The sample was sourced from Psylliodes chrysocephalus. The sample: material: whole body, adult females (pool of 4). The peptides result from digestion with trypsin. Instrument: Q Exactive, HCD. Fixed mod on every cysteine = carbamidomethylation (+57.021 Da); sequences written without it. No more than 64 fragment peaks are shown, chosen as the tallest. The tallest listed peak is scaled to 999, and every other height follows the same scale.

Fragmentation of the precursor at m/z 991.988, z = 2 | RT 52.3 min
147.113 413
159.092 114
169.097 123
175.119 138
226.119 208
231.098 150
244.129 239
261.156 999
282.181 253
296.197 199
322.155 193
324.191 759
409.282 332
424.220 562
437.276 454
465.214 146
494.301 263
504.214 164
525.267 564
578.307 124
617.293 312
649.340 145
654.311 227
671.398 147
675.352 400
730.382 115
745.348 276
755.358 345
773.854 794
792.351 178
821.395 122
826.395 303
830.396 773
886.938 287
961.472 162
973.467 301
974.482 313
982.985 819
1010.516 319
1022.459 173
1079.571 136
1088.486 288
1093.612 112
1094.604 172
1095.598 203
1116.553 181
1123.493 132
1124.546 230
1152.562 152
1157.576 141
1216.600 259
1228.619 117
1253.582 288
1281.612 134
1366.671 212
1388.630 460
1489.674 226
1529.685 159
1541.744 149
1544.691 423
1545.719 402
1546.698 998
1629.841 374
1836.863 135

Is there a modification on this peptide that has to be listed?
Yes. What should be reported: cyclisation to pyroglutamate on the N-terminus.

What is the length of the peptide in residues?
The peptide has 18 residues.

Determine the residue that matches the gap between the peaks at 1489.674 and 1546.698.
Delta = 57.024; match: glycine (G) (residue mass 57.021).

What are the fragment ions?
147.113 (y1), 261.156 (y2), 424.220 (y3), 525.267 (y4), 654.311 (y5), 755.358 (y6), 826.395 (y7), 973.467 (y8), 1088.486 (y9), 1388.630 (y12), 1489.674 (y13), 745.348 (y13^2+), 1546.698 (y14), 773.854 (y14^2+), 830.396 (y15^2+), 886.938 (y16^2+), 324.191 (b3), 437.276 (b4), 494.301 (b5), 1010.516 (b10), 1157.576 (b11), 1228.619 (b12), 1836.863 (b17), 244.129 (y2-NH3), 1529.685 (y14-NH3), 821.395 (y15-H2O^2+), 1541.744 (b15-H2O), 296.197 (a3), 409.282 (a4), 982.985 (precursor-H2O^2+), 231.098 (internal TE)

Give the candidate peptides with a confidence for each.
(pyro)-QVIIGTGDKDFATETYNK
Estimated confidence: confident, 99%